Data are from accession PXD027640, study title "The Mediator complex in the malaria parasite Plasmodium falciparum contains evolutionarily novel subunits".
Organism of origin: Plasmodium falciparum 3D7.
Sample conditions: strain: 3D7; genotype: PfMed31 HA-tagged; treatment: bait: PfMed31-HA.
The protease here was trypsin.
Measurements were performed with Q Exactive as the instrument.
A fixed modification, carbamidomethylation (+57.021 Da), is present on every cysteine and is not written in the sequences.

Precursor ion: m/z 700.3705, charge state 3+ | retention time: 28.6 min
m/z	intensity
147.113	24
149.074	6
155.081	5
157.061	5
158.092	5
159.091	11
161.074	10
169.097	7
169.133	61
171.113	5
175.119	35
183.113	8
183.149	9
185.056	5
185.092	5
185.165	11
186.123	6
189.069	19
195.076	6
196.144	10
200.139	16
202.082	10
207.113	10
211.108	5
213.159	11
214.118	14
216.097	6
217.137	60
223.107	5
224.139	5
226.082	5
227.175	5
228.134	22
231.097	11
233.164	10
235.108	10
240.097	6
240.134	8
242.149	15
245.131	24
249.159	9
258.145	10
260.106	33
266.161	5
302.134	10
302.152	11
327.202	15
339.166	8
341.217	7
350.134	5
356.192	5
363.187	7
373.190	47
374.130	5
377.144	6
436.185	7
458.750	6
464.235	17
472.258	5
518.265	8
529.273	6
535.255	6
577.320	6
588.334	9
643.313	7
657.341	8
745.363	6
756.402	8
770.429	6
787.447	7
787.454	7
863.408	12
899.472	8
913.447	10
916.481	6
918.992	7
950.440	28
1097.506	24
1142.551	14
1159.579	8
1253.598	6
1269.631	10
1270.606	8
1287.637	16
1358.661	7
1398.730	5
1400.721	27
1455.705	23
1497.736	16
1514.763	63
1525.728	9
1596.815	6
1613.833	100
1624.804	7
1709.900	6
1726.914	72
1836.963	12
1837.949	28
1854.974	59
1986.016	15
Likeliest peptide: IMQIVNLQNEEIRNQTR [99%]
Modifications: none; Formula: C87H151N29O29S; Error: -2.7 ppm; Bonds covered: 12 of 16; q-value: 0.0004; Protein match: Protein LTV1 homolog (PF3D7_0214400, O96224); Protein positions: 421-437; Species: Plasmodium falciparum; Observed mass: 2098.090 Da
Annotated peaks:
  1613.833 y13
  1726.914 y14
  1514.763 y12
  217.137 a2
  1854.974 y15
  373.190 b3
  175.119 y1
  260.106 int MQ
  1837.949 y15-17
  1400.721 y11
  245.131 b2
  228.134 int NL
  1287.637 y10
  1497.736 y12-17
  200.139 int NL-28
  1986.016 y16
  327.202 int IVN
  242.149 int QI
  1142.551 y9-17
  214.118 int VN
  1836.963 y15-18
  185.165 int IV-28
  213.159 int IV
  1269.631 y10-18
  657.341 y5-17
  1159.579 y9
  518.265 y4
  899.472 y7-17
  1270.606 y10-17
  918.992 y15-18^2
  787.454 y6
  341.217 int QIV
  770.429 y6-17
  186.123 int VN-28
  458.750 y7^2
  1709.900 y14-17
  1596.815 y13-17
  158.092 y1-17
  472.258 int MQIV
  356.192 int NLQ
Looks chimeric with: TEALNLINPEQR [z=2] - b2 231.097, b3 302.134, y4 529.273, y5 643.313, y6 756.402